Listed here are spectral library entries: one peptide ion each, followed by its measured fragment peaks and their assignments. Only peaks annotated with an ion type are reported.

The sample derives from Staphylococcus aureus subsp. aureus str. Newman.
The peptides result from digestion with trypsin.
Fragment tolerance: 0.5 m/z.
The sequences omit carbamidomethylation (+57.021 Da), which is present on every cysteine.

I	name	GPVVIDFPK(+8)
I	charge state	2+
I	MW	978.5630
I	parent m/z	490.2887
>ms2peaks
155.01 <88> [b2 or y1],
226.11 <99> [a3],
252.15 <54> [y2],
254.06 <210> [b3],
325.23 <202> [a4],
353.19 <217> [b4],
399.29 <193> [y3],
438.37 <59> [a5],
462.02 <133> [y8++],
466.26 <164> [b5],
481.11 <167> [precursor-H2O++],
514.34 <244> [y4],
581.36 <127> [b6],
609.34 <35> [y5-H2O],
627.41 <831> [y5],
726.52 <1000> [y6],
728.51 <62> [b7],
729.43 <28> [b7 iso1],
825.56 <294> [y7 or b8]
//
Chance of being right: 0.99

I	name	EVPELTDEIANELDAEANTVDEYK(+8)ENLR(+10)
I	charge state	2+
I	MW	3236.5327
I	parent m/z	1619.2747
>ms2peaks
840.45 <86> [y6],
895.41 <55> [b8-H2O],
969.53 <304> [y7],
970.60 <82> [y7 iso1],
1079.66 <103> [b10-H2O],
1084.64 <108> [y8],
1183.77 <109> [y9],
1227.98 <413> [y21++],
1322.70 <83> [b12-H2O],
1340.57 <122> [b12],
1341.45 <60> [b12 iso1],
1392.42 <77> [y24++],
1398.85 <205> [y11],
1453.80 <60> [b13],
1469.85 <135> [y12],
1470.94 <87> [y12 iso1],
1505.70 <1000> [y26++],
1540.86 <79> [a14],
1598.90 <53> [y13],
1669.86 <613> [y14],
1670.89 <272> [y14 iso1],
1769.10 <51> [b16],
1784.86 <115> [y15],
1785.81 <118> [y15 iso1],
1897.98 <123> [y16]
//
Chance of being right: 0.99

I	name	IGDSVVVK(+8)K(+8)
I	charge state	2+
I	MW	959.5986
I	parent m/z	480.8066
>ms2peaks
155.18 <42> [y1],
268.19 <37> [b3-H2O],
286.12 <102> [b3],
291.20 <36> [y2],
338.36 <53> [y6++],
390.45 <81> [y3],
424.34 <287> [y8++],
444.33 <146> [a5],
471.55 <1000> [precursor-H2O++],
472.28 <271> [b5],
588.42 <69> [y5],
670.52 <49> [b7],
675.54 <161> [y6],
790.55 <160> [y7],
806.53 <68> [b8],
847.59 <283> [y8]
//
Chance of being right: 0.99